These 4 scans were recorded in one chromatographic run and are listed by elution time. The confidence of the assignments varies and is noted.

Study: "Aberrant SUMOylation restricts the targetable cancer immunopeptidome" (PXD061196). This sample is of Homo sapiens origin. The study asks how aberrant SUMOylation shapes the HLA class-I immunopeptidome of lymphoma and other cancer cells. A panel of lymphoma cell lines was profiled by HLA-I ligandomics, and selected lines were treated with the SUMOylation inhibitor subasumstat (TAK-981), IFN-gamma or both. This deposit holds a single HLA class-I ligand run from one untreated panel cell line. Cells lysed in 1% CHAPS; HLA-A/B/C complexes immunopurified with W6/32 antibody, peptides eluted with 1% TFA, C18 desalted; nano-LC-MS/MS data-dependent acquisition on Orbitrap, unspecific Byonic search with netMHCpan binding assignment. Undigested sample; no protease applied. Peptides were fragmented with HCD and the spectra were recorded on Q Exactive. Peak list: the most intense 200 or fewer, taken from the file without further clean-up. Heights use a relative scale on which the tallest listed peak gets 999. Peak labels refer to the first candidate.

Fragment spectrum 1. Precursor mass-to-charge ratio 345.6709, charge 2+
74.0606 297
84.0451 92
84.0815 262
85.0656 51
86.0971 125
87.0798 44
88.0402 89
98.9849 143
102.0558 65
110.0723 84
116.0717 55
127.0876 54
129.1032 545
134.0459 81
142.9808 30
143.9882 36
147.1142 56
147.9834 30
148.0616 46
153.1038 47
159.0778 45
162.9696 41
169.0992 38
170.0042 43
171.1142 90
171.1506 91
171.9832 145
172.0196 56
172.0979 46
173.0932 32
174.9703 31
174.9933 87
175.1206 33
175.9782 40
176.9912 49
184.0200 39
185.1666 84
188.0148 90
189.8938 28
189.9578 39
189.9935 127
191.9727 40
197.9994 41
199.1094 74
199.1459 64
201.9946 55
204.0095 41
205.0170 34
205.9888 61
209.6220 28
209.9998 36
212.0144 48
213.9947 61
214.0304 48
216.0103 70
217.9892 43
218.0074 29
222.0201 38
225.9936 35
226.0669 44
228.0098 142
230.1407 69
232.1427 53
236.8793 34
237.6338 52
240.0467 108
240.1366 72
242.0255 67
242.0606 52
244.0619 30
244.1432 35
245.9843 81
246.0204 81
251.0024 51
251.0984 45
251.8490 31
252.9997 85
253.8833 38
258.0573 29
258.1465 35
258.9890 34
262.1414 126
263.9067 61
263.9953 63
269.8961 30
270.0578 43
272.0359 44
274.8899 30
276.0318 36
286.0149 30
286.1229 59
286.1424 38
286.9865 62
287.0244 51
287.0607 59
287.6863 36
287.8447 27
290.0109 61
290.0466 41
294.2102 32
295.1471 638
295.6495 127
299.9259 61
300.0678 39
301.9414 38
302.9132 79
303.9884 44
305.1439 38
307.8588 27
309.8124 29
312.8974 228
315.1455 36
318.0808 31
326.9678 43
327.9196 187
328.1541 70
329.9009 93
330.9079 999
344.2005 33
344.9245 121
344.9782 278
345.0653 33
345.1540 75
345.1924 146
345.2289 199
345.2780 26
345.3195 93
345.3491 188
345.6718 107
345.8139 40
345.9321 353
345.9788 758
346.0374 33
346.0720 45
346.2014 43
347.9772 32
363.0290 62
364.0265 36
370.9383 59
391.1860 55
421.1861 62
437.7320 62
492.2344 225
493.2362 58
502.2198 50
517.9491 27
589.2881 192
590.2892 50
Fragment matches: no ion series assigned
Possible identities: not identified

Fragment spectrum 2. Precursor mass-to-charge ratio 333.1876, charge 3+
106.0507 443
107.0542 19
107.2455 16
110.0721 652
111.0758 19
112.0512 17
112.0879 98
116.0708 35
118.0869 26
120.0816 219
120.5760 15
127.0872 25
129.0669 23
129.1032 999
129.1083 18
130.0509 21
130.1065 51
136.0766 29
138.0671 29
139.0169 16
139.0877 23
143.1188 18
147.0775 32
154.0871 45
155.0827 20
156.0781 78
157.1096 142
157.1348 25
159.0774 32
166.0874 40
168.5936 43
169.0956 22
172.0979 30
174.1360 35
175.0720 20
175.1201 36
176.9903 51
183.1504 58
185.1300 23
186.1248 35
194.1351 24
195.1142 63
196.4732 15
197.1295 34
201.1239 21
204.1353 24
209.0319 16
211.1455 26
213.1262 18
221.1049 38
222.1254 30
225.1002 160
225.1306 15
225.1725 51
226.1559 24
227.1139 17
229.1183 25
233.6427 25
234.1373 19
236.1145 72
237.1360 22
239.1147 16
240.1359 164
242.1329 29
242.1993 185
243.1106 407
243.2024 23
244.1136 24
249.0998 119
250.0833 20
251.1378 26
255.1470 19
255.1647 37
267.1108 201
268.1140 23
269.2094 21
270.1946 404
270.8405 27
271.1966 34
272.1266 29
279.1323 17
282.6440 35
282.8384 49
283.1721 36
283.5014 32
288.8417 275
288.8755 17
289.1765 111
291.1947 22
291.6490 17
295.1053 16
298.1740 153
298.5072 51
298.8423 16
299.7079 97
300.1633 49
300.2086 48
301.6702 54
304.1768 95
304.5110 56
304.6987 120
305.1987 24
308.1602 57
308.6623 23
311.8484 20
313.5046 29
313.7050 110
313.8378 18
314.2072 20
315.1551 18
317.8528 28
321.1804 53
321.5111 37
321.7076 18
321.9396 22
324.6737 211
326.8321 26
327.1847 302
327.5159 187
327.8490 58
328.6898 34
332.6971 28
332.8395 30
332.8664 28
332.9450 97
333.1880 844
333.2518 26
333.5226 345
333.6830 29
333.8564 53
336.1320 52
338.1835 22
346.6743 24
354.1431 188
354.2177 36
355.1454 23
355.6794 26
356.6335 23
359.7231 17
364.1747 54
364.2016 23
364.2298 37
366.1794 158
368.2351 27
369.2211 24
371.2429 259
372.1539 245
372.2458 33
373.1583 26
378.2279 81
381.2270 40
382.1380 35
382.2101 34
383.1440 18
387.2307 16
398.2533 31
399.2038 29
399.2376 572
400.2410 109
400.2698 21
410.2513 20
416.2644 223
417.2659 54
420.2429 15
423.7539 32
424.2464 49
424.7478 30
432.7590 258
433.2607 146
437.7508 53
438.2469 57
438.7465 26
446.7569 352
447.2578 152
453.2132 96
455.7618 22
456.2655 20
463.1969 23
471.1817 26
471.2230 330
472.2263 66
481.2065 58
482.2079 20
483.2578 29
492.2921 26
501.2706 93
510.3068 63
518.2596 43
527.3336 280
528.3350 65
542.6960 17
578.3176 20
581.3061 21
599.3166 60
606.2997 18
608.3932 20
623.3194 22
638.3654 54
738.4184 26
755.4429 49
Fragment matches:
106.05  y1
107.05  y1 13C
110.07  immonium H
111.08  immonium H 13C
112.09  immonium R-NH3
127.09  b2-NH3^2
201.12  internal VE-CO
225.10  y2-H2O
229.12  internal VE
236.11  y4^2
239.11  internal EH-CO
242.20  a2
243.11  y2
243.20  a2 13C
244.11  y2 13C
249.10  internal EH-H2O
255.16  b4-H2O^2
267.11  internal EH
268.11  internal EH 13C
270.19  b2
271.20  b2 13C
291.65  y5-NH3^2
300.16  y5^2
304.70  b5-H2O^2
305.20  b5-H2O^2 13C
313.71  b5^2
314.21  b5^2 13C
327.18  p-H2O^3
327.52  p-H2O^3 13C
327.85  p-H2O^3 13C2
333.19  p^3
333.52  p^3 13C
333.86  p^3 13C2
354.14  y3-H2O
355.15  y3-H2O 13C
355.68  y6-H2O^2
366.18  internal VEH
369.22  b6-H2O^2
371.24  a3
372.15  y3
372.25  a3 13C
373.16  y3 13C
378.23  b6^2
381.23  b3-H2O
382.21  b3-NH3
399.24  b3
400.24  b3 13C
437.75  b7-H2O^2
438.25  b7-NH3^2
438.75  b7-NH3^2 13C
446.76  b7^2
447.26  b7^2 13C
453.21  y4-H2O
471.22  y4
472.23  y4 13C
510.31  b4-NH3
527.33  b4
528.34  b4 13C
581.31  y5-H2O
599.32  y5
608.39  b5-H2O
738.42  b6-NH3
755.44  b6
Possible identities:
1. RIEKVEHS | 95%

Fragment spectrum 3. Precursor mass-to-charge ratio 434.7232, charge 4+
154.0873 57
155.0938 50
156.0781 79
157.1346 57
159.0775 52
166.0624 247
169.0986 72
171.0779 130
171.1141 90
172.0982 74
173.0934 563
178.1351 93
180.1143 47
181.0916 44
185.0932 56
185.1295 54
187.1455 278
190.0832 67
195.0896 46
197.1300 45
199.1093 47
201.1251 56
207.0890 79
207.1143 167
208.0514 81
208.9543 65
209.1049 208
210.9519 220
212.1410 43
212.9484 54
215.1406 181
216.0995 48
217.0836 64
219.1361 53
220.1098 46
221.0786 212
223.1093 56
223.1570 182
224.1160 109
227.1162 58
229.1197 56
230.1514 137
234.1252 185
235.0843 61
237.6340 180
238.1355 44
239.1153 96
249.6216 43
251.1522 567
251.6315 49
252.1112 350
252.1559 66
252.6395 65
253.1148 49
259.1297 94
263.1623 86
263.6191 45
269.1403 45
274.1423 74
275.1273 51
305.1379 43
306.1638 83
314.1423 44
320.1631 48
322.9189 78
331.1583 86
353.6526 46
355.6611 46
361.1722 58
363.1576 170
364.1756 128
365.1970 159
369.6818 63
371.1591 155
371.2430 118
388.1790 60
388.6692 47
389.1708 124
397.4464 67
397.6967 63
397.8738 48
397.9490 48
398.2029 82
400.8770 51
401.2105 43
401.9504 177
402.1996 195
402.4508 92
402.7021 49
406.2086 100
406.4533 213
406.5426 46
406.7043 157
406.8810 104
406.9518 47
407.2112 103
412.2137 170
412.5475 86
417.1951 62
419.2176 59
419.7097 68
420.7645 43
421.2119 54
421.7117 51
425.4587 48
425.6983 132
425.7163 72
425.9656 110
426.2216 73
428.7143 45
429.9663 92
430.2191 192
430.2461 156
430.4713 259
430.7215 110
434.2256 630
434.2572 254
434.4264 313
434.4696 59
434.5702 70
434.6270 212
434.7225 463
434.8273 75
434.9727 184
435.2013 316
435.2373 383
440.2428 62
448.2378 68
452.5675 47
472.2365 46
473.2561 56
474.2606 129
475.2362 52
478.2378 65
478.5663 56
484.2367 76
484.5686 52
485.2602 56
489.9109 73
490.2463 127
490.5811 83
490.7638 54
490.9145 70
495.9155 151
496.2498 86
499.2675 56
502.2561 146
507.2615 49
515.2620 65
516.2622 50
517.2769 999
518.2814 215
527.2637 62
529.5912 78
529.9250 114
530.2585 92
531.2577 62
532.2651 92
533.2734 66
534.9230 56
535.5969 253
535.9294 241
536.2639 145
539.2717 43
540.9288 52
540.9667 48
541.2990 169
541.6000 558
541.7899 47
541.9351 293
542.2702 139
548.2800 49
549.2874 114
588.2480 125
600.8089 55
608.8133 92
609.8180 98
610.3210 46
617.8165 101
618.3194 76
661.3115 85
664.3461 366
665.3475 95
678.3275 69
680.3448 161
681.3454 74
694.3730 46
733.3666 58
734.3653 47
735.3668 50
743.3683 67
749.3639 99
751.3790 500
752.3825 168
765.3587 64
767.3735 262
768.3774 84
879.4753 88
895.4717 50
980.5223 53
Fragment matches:
156.08  y1
169.10  b2-H2O
274.14  b3
361.17  a4
371.16  b4-H2O
389.17  b4
398.20  y3
412.21  y11^3
412.55  y11^3 13C
419.71  b8^2
430.22  p-H2O^4
430.47  p-NH3^4
430.72  p-NH3^4 13C
434.72  p^4
434.97  p^4 13C
474.26  a5
485.26  y9^2
502.26  b5
608.81  y11-H2O^2
617.82  y11^2
618.32  y11^2 13C
749.36  b7-H2O
767.37  b7
768.38  b7 13C
Possible identities:
1. VSSDLQHATAQLSLEH | 45%
2. none of these | 55%

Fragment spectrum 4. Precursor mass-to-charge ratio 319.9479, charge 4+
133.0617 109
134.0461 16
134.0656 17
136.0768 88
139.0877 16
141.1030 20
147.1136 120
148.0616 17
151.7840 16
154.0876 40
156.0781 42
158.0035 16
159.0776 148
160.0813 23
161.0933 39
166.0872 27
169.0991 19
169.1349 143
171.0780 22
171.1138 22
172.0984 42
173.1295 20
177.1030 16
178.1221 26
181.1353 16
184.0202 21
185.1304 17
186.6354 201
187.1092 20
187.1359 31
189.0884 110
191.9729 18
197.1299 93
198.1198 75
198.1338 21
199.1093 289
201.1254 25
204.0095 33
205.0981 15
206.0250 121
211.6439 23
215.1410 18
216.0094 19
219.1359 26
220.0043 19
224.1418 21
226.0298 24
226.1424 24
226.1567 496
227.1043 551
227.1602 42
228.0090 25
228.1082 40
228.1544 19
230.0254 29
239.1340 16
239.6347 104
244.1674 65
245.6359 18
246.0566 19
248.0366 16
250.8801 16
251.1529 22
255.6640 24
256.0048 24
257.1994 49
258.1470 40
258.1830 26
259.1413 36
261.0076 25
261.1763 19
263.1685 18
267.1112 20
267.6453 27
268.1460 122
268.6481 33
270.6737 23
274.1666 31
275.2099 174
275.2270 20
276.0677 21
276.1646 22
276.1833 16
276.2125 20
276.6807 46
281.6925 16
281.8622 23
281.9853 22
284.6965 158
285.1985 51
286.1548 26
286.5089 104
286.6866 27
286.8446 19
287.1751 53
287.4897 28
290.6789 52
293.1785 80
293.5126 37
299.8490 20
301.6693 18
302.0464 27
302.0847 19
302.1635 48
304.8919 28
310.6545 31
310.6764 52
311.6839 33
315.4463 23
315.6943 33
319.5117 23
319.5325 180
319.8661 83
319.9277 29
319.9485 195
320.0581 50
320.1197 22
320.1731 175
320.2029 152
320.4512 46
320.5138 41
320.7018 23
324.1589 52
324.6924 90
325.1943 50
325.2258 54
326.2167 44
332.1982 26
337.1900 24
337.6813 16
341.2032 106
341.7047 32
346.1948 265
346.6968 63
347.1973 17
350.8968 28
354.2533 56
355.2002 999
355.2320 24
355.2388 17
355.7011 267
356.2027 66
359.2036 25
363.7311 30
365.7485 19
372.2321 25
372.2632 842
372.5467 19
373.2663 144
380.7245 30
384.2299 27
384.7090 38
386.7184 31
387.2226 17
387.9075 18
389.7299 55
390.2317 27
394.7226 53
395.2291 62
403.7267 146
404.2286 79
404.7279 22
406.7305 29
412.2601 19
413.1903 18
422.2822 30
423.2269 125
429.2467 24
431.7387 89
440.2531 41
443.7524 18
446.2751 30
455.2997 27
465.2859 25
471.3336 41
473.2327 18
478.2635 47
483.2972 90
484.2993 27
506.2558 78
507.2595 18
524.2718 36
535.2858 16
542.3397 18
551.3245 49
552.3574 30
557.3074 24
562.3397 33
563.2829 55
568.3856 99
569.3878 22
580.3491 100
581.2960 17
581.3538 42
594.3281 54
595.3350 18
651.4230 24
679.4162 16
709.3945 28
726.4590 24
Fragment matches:
141.10  internal AP-CO
147.11  y1
159.08  internal SA
160.08  internal SA 13C
169.10  internal AP
169.13  internal PV-CO
178.12  y3-NH3^2
186.64  y3^2
187.14  y3^2 13C
197.13  internal PV
198.13  internal PV 13C
199.11  a2
226.16  internal PK
227.10  b2
227.16  internal PK 13C
228.11  b2 13C
257.20  y2-H2O
258.18  y2-NH3
275.21  y2
276.16  b5^2
276.18  y5-NH3^2
284.70  y5^2
285.20  y5^2 13C
287.18  internal KSA
310.68  b6-H2O^2
315.45  p-H2O^4
315.69  p-NH3^4
319.95  p^4
324.16  b3
325.23  internal PVK
346.19  b7-H2O^2
346.70  b7-H2O^2 13C
347.20  b7-H2O^2 13C2
350.90  y10^3
354.25  y3-H2O
355.20  b7^2
355.24  y3-NH3
355.70  b7^2 13C
356.20  b7^2 13C2
363.73  y7^2
372.26  y3
373.27  y3 13C
384.23  internal KSAP
394.72  b8-H2O^2
395.23  a4
403.73  b8^2
404.23  b8^2 13C
404.73  b8^2 13C2
412.26  internal PVKS
422.28  internal PVPK
423.23  b4
471.33  y4
483.30  internal PVKSA
484.30  internal PVKSA 13C
551.32  b5
568.39  y5
569.39  y5 13C
580.35  internal PVKSAP
581.35  internal PVKSAP 13C
709.39  b7
726.46  y7
Possible identities:
1. PEPVKSAPVPKK | 98%